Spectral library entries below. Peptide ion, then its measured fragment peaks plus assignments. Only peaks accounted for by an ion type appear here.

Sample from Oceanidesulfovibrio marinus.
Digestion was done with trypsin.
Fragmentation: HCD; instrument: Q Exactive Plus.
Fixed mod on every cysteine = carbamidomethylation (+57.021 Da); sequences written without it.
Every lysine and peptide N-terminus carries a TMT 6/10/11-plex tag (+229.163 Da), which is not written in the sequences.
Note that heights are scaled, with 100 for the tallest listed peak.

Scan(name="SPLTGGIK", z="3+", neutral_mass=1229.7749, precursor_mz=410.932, ions=[
    (216.098,2.3,"int(TGG)"),
    (230.170,18.4,"whole tag"),
    (245.184,4.8,"y2²⁺"),
    (317.201,15.2,"b1"),
    (376.275,100.0,"y1"),
    (414.253,2.0,"b2"),
    (489.359,28.1,"y2"),
    (499.343,5.8,"a3"),
    (527.339,19.9,"b3"),
    (546.380,9.7,"y3"),
    (600.391,10.2,"a4"),
    (603.401,12.2,"y4"),
    (628.385,5.2,"b4"),
    (685.407,2.3,"b5"),
    (704.449,3.7,"y5"),
    (714.435,1.9,"a6"),
    (724.418,2.6,"b6-H2O"),
    (742.429,11.9,"b6")
])
Reliability: near certain